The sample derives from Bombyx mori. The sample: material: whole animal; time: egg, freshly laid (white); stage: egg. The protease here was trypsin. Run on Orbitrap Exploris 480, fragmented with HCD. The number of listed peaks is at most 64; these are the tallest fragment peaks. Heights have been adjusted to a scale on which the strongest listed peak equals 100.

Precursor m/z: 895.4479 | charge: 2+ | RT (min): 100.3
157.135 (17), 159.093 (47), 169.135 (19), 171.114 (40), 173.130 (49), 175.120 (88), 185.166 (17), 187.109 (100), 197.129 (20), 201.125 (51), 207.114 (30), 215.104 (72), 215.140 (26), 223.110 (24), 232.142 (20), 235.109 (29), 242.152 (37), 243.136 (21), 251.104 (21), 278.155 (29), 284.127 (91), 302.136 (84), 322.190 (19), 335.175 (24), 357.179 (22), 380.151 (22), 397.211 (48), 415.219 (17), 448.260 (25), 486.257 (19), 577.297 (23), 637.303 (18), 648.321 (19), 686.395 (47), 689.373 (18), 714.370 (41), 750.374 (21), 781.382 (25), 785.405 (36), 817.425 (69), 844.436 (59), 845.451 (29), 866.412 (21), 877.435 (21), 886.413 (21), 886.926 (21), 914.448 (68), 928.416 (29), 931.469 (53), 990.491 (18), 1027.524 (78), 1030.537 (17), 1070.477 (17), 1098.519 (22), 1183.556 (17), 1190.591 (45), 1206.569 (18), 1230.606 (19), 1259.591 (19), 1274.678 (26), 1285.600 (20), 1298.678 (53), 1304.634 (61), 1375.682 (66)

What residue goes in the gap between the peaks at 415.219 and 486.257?
The gap comes to 71.038. The residue that fits is alanine (A), residue mass 71.037.

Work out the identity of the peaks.
171.114 -> internal-AV, 173.130 -> internal-SL-CO, 187.109 -> a2, 201.125 -> internal-SL, 215.104 -> b2, 215.140 -> internal-IE-CO, 243.136 -> internal-IE, 278.155 -> y2, 284.127 -> b3-H2O, 302.136 -> b3, 397.211 -> b4-H2O, 415.219 -> b4, 448.260 -> y4, 486.257 -> b5, 577.297 -> y5, 714.370 -> y6, 785.405 -> y7, 886.926 -> p-NH3(2+), 914.448 -> y8, 1027.524 -> y9, 1190.591 -> y10, 1304.634 -> y11, 1375.682 -> y12

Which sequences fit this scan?
DVSLANYIEAHEAVMK
Probability: 99%

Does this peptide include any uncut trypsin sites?
There are none.